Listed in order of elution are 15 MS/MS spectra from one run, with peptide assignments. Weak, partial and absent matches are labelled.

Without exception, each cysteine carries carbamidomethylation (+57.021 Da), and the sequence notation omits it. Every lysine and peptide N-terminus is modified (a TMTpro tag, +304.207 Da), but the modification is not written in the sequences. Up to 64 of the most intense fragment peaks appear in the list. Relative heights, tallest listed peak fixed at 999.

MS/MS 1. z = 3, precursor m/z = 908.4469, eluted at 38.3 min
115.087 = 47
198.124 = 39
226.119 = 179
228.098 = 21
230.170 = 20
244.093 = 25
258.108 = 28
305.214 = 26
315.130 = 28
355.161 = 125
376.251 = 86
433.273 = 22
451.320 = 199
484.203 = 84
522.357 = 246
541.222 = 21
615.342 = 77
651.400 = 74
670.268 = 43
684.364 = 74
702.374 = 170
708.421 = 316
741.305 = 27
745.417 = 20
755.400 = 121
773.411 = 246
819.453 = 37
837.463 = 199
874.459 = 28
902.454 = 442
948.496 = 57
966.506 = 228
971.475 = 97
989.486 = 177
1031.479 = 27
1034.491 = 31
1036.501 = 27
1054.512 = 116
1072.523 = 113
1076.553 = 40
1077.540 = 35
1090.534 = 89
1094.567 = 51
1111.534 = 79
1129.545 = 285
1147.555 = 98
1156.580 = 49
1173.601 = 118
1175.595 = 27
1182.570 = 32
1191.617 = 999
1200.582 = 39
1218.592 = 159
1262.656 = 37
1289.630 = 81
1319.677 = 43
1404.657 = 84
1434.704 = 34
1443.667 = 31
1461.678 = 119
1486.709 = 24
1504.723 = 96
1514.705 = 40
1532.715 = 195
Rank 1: AGE[Dehydrated]ASAESTGAADGAPQEEGEAK
Reliability: strong, 85%
Theoretical neutral mass: 2722.3179 Da
From protein: Brain acid soluble protein 1 (Basp1, Q05175)
Protein's organism: Rattus norvegicus
Explained peaks: [(198.124, "PQ-CO internal"), (226.119, "PQ internal"), (244.093, "ADG internal"), (258.108, "QE internal"), (305.214, "intact tag"), (315.130, "GAAD internal"), (355.161, "PQE internal"), (376.251, "b1"), (433.273, "b2"), (451.320, "y1"), (484.203, "PQEE internal"), (522.357, "y2"), (541.222, "PQEEG internal"), (615.342, "b4"), (651.400, "y3"), (670.268, "PQEEGE internal"), (684.364, "b5-H2O"), (702.374, "b5"), (708.421, "y4"), (745.417, "a6"), (755.400, "b6-H2O"), (773.411, "b6"), (819.453, "y5-H2O"), (837.463, "y5"), (874.459, "a7"), (902.454, "b7"), (948.496, "y6-H2O"), (966.506, "y6"), (971.475, "b8-H2O"), (989.486, "b8"), (1072.523, "b9-H2O"), (1076.553, "y7-H2O"), (1077.540, "y7-NH3"), (1090.534, "b9"), (1094.567, "y7"), (1129.545, "b10-H2O"), (1147.555, "b10"), (1173.601, "y8-H2O"), (1191.617, "y8"), (1200.582, "b11-H2O"), (1218.592, "b11"), (1262.656, "y9"), (1289.630, "b12"), (1319.677, "y10"), (1404.657, "b13"), (1434.704, "y11"), (1443.667, "b14-H2O"), (1461.678, "b14"), (1504.723, "a15"), (1514.705, "b15-H2O"), (1532.715, "b15")]

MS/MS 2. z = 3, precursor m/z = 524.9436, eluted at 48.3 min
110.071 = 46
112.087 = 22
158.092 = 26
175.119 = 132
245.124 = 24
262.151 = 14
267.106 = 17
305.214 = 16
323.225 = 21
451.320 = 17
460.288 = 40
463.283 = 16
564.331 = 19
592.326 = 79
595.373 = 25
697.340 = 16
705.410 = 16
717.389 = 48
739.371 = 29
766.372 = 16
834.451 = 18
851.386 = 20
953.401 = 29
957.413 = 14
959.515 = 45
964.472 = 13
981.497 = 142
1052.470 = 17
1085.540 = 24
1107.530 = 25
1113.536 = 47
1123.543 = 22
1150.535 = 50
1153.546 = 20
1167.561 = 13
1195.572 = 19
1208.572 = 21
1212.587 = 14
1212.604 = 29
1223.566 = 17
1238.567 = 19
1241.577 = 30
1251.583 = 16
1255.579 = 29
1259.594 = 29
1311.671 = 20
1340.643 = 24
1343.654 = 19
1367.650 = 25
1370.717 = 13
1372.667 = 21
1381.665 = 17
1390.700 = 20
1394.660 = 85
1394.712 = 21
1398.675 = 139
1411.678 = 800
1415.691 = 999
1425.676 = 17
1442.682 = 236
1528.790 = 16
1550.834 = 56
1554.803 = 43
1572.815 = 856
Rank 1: TGELEQEVVSR plus a sodium ion in place of a proton (+21.982 Da), site not determined
Reliability: strong, 90%
From protein: Drebrin-like protein (Dbnl, Q9JHL4)
Protein's organism: Rattus norvegicus
Explained peaks: [(112.087, "immonium R-NH3"), (158.092, "y1-NH3"), (175.119, "y1"), (245.124, "y2-NH3"), (262.151, "y2"), (305.214, "intact tag"), (460.288, "y4"), (463.283, "b2"), (564.331, "a3"), (592.326, "b3"), (705.410, "b4"), (717.389, "y6"), (851.386, "y7-NH3"), (964.472, "y8-NH3"), (981.497, "y8"), (1085.540, "a7"), (1113.536, "b7"), (1150.535, "y10-NH3"), (1167.561, "y10"), (1195.572, "b8-NH3"), (1212.604, "b8"), (1311.671, "b9"), (1572.815, "p")]

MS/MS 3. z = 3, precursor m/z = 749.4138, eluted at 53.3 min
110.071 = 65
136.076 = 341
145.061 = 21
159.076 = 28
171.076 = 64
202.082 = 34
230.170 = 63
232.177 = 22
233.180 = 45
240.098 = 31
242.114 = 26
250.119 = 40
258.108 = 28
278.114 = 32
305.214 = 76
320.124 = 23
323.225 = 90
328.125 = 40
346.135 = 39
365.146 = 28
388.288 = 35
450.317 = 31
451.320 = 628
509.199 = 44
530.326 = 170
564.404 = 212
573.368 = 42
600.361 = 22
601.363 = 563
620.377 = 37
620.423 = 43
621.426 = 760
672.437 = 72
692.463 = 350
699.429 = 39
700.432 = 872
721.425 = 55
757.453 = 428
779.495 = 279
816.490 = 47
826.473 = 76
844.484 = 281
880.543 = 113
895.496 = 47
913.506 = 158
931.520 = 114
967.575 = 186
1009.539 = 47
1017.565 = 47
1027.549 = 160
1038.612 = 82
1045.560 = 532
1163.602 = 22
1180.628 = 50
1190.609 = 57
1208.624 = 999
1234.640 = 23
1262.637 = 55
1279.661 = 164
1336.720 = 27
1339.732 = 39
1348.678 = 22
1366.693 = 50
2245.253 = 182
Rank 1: PQAVGSSNYASTSAGLK
Reliability: very strong, 99%
Theoretical neutral mass: 2245.2200 Da
Explained peaks: [(136.076, "immonium Y"), (145.061, "GS internal"), (159.076, "AS internal"), (202.082, "SN internal"), (250.119, "NY-CO internal"), (278.114, "NY internal"), (305.214, "intact tag"), (346.135, "GSSN internal"), (365.146, "SNY internal"), (451.320, "y1"), (530.326, "b2"), (564.404, "y2"), (573.368, "a3"), (601.363, "b3"), (621.426, "y3"), (672.437, "a4"), (692.463, "y4"), (700.432, "b4"), (757.453, "b5"), (779.495, "y5"), (816.490, "a6"), (826.473, "b6-H2O"), (844.484, "b6"), (880.543, "y6"), (913.506, "b7-H2O"), (931.520, "b7"), (967.575, "y7"), (1017.565, "a8"), (1027.549, "b8-H2O"), (1038.612, "y8"), (1045.560, "b8"), (1180.628, "a9"), (1190.609, "b9-H2O"), (1208.624, "b9"), (1262.637, "b10-NH3"), (1279.661, "b10"), (1348.678, "b11-H2O"), (1366.693, "b11")]

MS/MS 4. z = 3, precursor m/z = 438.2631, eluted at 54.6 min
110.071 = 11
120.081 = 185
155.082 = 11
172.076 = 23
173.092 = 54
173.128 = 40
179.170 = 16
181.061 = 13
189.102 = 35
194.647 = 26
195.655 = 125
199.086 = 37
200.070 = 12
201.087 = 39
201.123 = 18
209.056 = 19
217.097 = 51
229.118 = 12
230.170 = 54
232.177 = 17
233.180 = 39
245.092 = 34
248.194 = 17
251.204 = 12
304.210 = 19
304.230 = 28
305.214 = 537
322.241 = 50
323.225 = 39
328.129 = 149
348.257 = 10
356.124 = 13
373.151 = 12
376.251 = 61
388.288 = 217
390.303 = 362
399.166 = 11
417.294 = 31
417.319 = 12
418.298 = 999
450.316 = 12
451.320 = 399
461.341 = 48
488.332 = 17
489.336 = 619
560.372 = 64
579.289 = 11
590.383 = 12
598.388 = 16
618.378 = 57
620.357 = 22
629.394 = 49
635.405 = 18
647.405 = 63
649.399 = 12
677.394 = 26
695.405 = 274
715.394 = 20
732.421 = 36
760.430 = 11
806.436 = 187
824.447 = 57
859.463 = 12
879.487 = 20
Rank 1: LEAGGEK as its M+1 isotope
Reliability: very weak, 35%
Other contenders: LAEGEGK as its M+1 isotope [very weak, 25%]
Explained peaks for the first candidate: [(305.214, "intact tag"), (390.303, "a1"), (418.298, "b1"), (451.320, "y1"), (590.383, "a3"), (618.378, "b3"), (620.357, "y3-NH3"), (732.421, "b5")]

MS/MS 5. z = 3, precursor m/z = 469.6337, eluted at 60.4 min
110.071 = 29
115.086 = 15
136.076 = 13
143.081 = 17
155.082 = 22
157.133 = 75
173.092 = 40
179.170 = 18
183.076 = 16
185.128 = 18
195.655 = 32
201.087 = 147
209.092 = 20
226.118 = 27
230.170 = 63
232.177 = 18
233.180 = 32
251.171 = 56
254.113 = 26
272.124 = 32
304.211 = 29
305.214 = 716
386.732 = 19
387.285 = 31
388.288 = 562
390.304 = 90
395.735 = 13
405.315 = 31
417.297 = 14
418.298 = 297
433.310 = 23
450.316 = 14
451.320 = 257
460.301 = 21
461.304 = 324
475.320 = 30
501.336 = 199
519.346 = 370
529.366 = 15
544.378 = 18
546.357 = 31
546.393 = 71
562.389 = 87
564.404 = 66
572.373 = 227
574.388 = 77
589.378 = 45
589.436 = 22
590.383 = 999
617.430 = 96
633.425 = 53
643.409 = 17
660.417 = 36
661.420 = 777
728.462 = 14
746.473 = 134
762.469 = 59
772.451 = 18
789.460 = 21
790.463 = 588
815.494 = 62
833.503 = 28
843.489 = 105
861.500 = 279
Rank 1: none found

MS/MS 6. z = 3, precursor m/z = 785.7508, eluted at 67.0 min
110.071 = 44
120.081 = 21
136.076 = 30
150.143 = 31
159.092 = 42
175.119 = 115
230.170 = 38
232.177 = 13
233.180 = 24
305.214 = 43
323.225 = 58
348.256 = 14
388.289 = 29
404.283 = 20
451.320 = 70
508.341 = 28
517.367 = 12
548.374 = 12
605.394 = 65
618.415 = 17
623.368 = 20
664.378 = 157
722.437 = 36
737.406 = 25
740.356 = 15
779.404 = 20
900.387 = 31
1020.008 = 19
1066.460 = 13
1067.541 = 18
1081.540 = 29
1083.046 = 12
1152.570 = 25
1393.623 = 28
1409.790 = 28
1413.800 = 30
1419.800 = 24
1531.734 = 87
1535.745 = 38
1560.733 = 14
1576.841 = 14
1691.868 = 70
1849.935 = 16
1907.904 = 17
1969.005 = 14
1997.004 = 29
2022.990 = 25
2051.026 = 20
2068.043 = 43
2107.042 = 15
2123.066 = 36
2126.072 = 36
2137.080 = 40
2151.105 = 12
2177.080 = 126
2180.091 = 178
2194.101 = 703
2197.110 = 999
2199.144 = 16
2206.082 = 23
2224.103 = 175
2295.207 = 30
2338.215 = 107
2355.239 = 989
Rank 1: GQMQKPFEDASFALR with a sodium ion in place of a proton (+21.982 Da) (unlocalised)
Reliability: weak, 40%
Explained peaks: [(120.081, "immonium F"), (175.119, "y1"), (305.214, "intact tag"), (664.378, "y6"), (779.404, "y7"), (1576.841, "b8"), (1691.868, "b9"), (1849.935, "b11"), (1969.005, "a12"), (1997.004, "b12"), (2051.026, "b13-NH3"), (2068.043, "b13"), (2355.239, "p")]

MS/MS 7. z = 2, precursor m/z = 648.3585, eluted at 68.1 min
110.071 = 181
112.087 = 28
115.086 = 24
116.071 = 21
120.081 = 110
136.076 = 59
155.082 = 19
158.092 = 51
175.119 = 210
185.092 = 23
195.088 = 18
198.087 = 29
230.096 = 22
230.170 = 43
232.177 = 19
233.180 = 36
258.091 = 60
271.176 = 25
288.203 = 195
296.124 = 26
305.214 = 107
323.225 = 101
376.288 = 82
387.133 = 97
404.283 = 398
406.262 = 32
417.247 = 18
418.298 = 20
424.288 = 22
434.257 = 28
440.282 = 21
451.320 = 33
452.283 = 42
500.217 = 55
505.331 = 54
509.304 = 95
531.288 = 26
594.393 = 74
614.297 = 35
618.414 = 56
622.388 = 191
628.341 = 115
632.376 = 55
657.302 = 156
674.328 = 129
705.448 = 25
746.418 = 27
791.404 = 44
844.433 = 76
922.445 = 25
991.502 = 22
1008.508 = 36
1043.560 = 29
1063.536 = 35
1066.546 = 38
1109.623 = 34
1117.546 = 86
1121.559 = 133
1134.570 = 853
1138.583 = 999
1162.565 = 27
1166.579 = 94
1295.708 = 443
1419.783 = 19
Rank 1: FGIPCELR
Reliability: very strong, 99%
Theoretical neutral mass: 1294.7028 Da
Explained peaks: [(112.087, "immonium R-NH3"), (120.081, "immonium F"), (158.092, "y1-NH3"), (175.119, "y1"), (271.176, "y2-NH3"), (288.203, "y2"), (305.214, "intact tag"), (387.133, "PCE internal"), (417.247, "y3"), (424.288, "a1"), (452.283, "b1"), (500.217, "IPCE internal"), (509.304, "b2"), (594.393, "a3"), (622.388, "b3"), (657.302, "y5-NH3"), (674.328, "y5"), (844.433, "y7"), (1008.508, "b6"), (1295.708, "p")]

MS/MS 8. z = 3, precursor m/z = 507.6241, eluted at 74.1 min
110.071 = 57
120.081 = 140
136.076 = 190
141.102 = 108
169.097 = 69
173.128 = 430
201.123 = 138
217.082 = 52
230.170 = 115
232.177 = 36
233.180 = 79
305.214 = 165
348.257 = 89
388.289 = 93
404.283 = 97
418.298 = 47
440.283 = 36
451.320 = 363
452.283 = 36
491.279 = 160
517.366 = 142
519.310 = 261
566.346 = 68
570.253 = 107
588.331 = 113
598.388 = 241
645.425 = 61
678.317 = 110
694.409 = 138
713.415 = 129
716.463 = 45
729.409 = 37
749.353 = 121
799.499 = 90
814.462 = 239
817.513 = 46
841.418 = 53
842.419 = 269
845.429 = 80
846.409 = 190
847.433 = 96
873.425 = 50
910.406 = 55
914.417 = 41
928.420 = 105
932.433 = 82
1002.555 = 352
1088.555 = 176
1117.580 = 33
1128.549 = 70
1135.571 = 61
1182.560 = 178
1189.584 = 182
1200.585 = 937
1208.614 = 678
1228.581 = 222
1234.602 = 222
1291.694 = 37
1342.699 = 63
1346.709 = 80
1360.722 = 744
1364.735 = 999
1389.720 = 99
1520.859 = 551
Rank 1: unknown

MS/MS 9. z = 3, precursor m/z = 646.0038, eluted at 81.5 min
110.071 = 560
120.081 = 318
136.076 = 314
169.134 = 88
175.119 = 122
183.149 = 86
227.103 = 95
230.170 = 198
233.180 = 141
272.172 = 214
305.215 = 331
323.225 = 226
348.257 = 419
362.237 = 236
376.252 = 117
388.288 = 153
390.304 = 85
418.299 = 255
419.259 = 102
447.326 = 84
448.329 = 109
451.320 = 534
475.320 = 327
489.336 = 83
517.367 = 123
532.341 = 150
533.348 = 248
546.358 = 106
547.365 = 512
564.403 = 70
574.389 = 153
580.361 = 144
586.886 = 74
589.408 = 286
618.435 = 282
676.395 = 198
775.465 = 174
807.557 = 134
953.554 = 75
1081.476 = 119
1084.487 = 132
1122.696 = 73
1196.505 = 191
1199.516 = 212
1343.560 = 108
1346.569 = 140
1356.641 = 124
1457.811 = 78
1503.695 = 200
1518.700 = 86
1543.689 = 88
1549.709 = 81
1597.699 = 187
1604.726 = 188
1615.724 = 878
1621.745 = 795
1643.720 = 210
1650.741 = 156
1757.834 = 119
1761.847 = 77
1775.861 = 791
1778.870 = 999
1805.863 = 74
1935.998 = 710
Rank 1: unidentified

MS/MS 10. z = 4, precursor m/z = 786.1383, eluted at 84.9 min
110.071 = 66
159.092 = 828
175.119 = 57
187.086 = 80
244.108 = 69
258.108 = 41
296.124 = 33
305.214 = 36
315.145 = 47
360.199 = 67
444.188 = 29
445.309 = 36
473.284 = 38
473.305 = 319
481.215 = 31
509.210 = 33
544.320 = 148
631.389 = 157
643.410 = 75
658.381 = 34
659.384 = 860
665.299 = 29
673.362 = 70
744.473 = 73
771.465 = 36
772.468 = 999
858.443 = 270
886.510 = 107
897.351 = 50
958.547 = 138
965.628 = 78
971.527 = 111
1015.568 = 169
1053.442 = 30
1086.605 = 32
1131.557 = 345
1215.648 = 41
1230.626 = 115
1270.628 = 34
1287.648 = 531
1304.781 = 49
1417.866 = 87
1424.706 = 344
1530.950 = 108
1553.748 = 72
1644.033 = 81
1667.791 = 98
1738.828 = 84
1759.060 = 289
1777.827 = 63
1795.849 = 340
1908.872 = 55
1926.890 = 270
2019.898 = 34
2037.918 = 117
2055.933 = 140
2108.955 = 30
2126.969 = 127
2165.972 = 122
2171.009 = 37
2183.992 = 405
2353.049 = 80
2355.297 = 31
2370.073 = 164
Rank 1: PAWLWGAEMGANEHGVCIANEAINAR
Reliability: very strong, 99%
Theoretical neutral mass: 3140.5245 Da
From protein: Secernin-1 (Scrn1, Q6AY84)
Protein's organism: Rattus norvegicus
Explained peaks: [(110.071, "immonium H"), (159.092, "immonium W"), (175.119, "y1"), (244.108, "WG internal"), (258.108, "GAE internal"), (305.214, "intact tag"), (315.145, "WGA internal"), (360.199, "y3"), (444.188, "WGAE internal"), (445.309, "a2"), (473.284, "y4"), (473.305, "b2"), (544.320, "y5"), (631.389, "a3"), (659.384, "b3"), (673.362, "y6"), (744.473, "a4"), (772.468, "b4"), (858.443, "y8"), (958.547, "b5"), (971.527, "y9"), (1015.568, "b6"), (1086.605, "b7"), (1131.557, "y10"), (1215.648, "b8"), (1230.626, "y11"), (1270.628, "y12-NH3"), (1287.648, "y12"), (1424.706, "y13"), (1553.748, "y14"), (1667.791, "y15"), (1738.828, "y16"), (1777.827, "y17-H2O"), (1795.849, "y17"), (1908.872, "y18-H2O"), (1926.890, "y18"), (2037.918, "y19-H2O"), (2055.933, "y19"), (2108.955, "y20-H2O"), (2126.969, "y20"), (2165.972, "y21-H2O"), (2171.009, "b17"), (2183.992, "y21"), (2353.049, "y22-NH3"), (2370.073, "y22")]

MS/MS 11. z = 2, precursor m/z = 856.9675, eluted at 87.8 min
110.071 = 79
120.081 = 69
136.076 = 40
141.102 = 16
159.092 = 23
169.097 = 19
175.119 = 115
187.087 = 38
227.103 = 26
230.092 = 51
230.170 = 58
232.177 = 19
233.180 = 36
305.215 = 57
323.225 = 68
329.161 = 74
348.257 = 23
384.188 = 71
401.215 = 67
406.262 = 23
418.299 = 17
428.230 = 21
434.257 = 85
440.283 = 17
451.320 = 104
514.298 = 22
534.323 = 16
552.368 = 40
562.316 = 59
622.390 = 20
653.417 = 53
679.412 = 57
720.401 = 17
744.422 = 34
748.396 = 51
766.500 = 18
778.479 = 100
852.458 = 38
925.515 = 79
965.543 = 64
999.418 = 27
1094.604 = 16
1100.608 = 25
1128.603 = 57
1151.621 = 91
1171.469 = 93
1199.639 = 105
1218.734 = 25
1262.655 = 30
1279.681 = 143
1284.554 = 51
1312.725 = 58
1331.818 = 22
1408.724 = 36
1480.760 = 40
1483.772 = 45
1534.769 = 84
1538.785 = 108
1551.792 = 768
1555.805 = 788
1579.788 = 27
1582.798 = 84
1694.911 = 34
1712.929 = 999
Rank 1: EQWLN[Ammonia-loss]GLALPER
Reliability: moderate, 65%
Explained peaks: [(159.092, "immonium W"), (175.119, "y1"), (305.215, "intact tag"), (384.188, "y3-NH3"), (401.215, "y3"), (406.262, "a1"), (428.230, "QWL internal"), (434.257, "b1"), (514.298, "y4"), (534.323, "a2"), (562.316, "b2"), (720.401, "a3"), (748.396, "b3"), (852.458, "y8"), (965.543, "y9"), (1100.608, "a7"), (1128.603, "b7"), (1151.621, "y10"), (1199.639, "b8"), (1262.655, "y11-NH3"), (1279.681, "y11"), (1312.725, "b9"), (1712.929, "p")]

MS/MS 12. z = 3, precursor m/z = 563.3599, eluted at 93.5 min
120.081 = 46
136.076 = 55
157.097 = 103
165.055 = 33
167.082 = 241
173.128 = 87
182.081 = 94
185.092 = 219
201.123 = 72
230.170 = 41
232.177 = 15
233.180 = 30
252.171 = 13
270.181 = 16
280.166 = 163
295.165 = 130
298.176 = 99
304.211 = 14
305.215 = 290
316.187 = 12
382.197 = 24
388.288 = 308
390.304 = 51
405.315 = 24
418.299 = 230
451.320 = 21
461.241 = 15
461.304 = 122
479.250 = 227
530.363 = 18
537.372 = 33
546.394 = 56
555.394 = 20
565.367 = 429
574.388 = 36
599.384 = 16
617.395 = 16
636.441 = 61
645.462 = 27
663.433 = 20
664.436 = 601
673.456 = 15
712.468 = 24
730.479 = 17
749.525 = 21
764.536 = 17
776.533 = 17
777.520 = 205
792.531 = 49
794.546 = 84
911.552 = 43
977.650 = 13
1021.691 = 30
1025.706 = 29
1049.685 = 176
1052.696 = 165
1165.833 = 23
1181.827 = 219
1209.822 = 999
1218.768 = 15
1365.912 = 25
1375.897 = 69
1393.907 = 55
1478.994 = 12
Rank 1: LFVIKPSLY
Reliability: very strong, 99%
Theoretical neutral mass: 1687.0570 Da
Explained peaks: [(120.081, "immonium F"), (136.076, "immonium Y"), (157.097, "PS-CO internal"), (167.082, "PS-H2O internal"), (173.128, "SL-CO internal"), (182.081, "y1"), (185.092, "PS internal"), (201.123, "SL internal"), (280.166, "PSL-H2O internal"), (295.165, "y2"), (298.176, "PSL internal"), (305.215, "intact tag"), (382.197, "y3"), (390.304, "a1"), (418.299, "b1"), (461.241, "y4-H2O"), (479.250, "y4"), (530.363, "KP internal"), (537.372, "a2"), (546.394, "IK internal"), (565.367, "b2"), (599.384, "KPS-H2O internal"), (617.395, "KPS internal"), (636.441, "a3"), (645.462, "VIK internal"), (664.436, "b3"), (730.479, "IKPS internal"), (749.525, "a4"), (777.520, "b4"), (792.531, "FVIK internal"), (911.552, "y5"), (1181.827, "a5"), (1209.822, "b5"), (1365.912, "a7"), (1375.897, "b7-H2O"), (1393.907, "b7")]

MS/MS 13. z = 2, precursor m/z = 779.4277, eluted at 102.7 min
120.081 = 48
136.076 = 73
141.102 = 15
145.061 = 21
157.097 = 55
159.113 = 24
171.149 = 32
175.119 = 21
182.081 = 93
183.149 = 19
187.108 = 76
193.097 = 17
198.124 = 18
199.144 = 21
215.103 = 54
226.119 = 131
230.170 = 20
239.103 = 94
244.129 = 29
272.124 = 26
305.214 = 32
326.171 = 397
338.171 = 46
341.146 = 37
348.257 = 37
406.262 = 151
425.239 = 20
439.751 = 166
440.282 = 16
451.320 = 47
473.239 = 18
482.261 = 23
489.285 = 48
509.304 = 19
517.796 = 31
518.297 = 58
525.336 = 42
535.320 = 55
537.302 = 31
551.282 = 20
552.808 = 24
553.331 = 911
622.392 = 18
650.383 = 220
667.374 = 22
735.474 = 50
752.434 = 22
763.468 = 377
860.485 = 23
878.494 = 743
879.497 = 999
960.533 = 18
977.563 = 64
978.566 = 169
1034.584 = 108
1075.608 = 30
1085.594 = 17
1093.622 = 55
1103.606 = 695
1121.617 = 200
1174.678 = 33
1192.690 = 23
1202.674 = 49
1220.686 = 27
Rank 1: TFPLDVGSVVGY
Reliability: very strong, 99%
Theoretical neutral mass: 1556.8411 Da
From protein: Prolyl endopeptidase (Prep, O70196)
Protein's organism: Rattus norvegicus
Explained peaks: [(120.081, "immonium F"), (136.076, "immonium Y"), (145.061, "GS internal"), (157.097, "VG internal"), (159.113, "SV-CO internal"), (171.149, "VV-CO internal"), (182.081, "y1"), (187.108, "SV internal"), (199.144, "VV internal"), (215.103, "DV internal"), (226.119, "VGS-H2O internal"), (239.103, "y2"), (244.129, "VGS internal"), (272.124, "DVG internal"), (305.214, "intact tag"), (326.171, "PLD internal"), (338.171, "y3"), (406.262, "b1"), (425.239, "PLDV internal"), (473.239, "FPLD internal"), (482.261, "PLDVG internal"), (525.336, "a2"), (535.320, "b2-H2O"), (553.331, "b2"), (622.392, "a3"), (650.383, "b3"), (735.474, "a4"), (763.468, "b4"), (860.485, "b5-H2O"), (878.494, "b5"), (977.563, "b6"), (1034.584, "b7"), (1093.622, "a8"), (1103.606, "b8-H2O"), (1121.617, "b8"), (1192.690, "a9"), (1202.674, "b9-H2O"), (1220.686, "b9")]

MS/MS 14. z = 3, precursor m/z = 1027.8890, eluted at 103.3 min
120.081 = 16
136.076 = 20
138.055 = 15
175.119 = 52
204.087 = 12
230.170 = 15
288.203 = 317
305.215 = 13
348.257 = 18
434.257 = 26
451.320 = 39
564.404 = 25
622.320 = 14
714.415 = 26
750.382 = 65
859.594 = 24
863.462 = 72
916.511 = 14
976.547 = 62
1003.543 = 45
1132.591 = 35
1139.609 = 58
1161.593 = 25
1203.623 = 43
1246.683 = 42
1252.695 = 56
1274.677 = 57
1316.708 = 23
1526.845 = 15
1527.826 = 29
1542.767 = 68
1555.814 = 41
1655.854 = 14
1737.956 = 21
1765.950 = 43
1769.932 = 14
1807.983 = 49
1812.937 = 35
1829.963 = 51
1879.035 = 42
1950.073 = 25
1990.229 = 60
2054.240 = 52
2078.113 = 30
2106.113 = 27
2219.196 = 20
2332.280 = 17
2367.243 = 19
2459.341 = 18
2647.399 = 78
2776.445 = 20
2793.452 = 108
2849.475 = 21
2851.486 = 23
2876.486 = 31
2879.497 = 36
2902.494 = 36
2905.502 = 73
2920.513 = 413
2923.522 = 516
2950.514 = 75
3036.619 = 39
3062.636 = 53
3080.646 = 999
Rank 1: unknown

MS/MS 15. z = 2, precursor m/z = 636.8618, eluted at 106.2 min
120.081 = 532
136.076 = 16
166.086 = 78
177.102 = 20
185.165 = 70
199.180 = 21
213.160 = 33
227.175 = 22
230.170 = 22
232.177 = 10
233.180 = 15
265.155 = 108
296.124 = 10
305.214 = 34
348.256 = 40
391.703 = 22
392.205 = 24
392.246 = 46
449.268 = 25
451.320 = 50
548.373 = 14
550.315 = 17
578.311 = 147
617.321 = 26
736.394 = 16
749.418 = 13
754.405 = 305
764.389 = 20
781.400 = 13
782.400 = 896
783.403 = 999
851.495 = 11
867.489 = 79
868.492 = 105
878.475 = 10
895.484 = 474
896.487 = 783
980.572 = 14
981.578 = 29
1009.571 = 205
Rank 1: SGEGFLLVF
Reliability: very strong, 99%
Theoretical neutral mass: 1271.7086 Da
From protein: Ras-related protein Ral-B (Ralb, P36860)
Protein's organism: Rattus norvegicus
Explained peaks: [(120.081, "immonium F"), (166.086, "y1"), (185.165, "LV-CO internal"), (199.180, "LL-CO internal"), (213.160, "LV internal"), (227.175, "LL internal"), (265.155, "y2"), (305.214, "intact tag"), (392.246, "b1"), (449.268, "b2"), (550.315, "a3"), (578.311, "b3"), (617.321, "b4-H2O"), (754.405, "a5"), (764.389, "b5-H2O"), (782.400, "b5"), (867.489, "a6"), (895.484, "b6")]

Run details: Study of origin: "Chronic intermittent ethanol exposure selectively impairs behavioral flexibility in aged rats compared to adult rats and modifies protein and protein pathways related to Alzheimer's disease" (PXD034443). Sample species: Rattus norvegicus. The digestion used trypsin. Instrument used: Q Exactive HF.